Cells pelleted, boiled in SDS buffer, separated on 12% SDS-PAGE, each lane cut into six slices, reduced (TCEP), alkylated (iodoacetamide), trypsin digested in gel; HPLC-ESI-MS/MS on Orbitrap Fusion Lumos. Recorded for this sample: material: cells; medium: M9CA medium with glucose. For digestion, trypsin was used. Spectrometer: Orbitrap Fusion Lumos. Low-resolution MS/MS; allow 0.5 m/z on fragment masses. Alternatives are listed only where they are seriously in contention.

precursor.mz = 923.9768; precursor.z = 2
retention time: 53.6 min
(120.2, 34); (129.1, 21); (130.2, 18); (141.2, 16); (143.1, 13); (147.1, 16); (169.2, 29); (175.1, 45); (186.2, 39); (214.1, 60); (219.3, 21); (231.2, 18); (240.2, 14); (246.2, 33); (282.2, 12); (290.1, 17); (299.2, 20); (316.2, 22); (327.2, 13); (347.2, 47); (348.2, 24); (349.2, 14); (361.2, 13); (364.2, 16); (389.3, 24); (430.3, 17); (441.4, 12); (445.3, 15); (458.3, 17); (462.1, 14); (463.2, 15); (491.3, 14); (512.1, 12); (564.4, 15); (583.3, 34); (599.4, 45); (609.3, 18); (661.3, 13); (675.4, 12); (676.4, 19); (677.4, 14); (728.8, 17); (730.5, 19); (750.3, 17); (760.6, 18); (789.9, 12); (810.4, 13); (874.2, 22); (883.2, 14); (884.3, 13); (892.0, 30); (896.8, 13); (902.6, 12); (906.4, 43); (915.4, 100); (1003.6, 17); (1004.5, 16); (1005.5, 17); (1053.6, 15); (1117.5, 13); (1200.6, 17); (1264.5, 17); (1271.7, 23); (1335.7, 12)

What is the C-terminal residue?
R, arginine.

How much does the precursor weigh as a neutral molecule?
It comes to 1845.939 Da, via (m/z − 1.00728) × 2.

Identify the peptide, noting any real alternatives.
AAALK[Carbamidomethyl]AFNEM[Oxidation]QPIVDR
Probability: 0.90

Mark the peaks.
120.2 immonium F
143.1 b2
175.1 y1
186.2 a3
214.1 b3
290.1 y2
299.2 a4
327.2 b4
389.3 y3
583.3 b6
599.4 y5
730.5 b7
915.4 precursor-18^2+
1003.6 y8
1117.5 y9
1264.5 y10
1335.7 y11

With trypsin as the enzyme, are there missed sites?
None present.

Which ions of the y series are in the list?
y1, y2, y3, y5, y8, y9, y10 and y11.

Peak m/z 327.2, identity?
The ion at m/z 327.2 is b4, corresponding to the first 4 residues (AAAL), charge 1+.

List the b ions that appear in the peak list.
b2, b3, b4, b6 and b7.